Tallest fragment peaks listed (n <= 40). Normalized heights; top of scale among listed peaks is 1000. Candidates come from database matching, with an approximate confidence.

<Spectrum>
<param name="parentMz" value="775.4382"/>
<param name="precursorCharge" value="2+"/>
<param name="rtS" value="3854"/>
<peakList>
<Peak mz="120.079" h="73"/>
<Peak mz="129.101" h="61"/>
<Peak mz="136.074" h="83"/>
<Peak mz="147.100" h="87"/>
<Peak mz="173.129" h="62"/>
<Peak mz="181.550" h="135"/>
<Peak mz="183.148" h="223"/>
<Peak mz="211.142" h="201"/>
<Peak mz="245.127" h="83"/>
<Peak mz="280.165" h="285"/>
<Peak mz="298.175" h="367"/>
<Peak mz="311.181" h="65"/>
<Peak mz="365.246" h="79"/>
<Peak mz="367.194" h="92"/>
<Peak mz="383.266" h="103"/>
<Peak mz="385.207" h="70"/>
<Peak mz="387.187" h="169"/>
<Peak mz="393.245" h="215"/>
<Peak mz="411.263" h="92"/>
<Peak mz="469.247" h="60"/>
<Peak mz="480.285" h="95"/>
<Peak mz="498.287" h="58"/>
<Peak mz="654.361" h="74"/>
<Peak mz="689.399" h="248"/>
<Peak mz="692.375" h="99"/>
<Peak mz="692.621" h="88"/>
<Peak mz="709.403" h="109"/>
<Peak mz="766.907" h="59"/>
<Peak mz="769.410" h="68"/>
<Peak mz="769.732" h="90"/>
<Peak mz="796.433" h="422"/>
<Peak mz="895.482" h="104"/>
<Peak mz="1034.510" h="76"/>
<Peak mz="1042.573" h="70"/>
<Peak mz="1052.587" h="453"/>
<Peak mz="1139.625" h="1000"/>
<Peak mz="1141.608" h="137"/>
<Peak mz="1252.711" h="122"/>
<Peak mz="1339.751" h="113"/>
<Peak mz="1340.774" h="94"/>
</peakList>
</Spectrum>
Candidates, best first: {"PLSLPFVPGRVPPSS": 0.99}
Modifications: none
Formula: C73H116N18O19
Calculated mass: 1548.8664 Da
Precursor mass error: -2.9 ppm
Bonds covered: 7 of 14
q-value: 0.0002
Protein's organism: Homo sapiens
Order not shown by the fragments: P1-L2, P8-V11, P12-S15
Peak annotations:
ion	m/z
y(11)	1139.625
y(8)	796.433
b(3)	298.175
b(3)-H2O	280.165
a(2)	183.148
b(4)-H2O	393.245
b(2)	211.142
y(4)	387.187
y(12)	1252.711
y(13)	1339.751
y(9)	895.482
a(4)	383.266
b(13)-NH3	1340.774
b(4)	411.263
PF internal	245.127
Imm-F	120.079
y(10)	1042.573
PGR internal	311.181

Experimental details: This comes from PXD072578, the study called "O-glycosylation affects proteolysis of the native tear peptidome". The biological material was derived from Homo sapiens. Sample conditions: material: tear fluid; extract: endogenous peptides (10 kDa filtrate). Prep note: protease digestion skipped. How were the spectra acquired? On Orbitrap Eclipse, using HCD.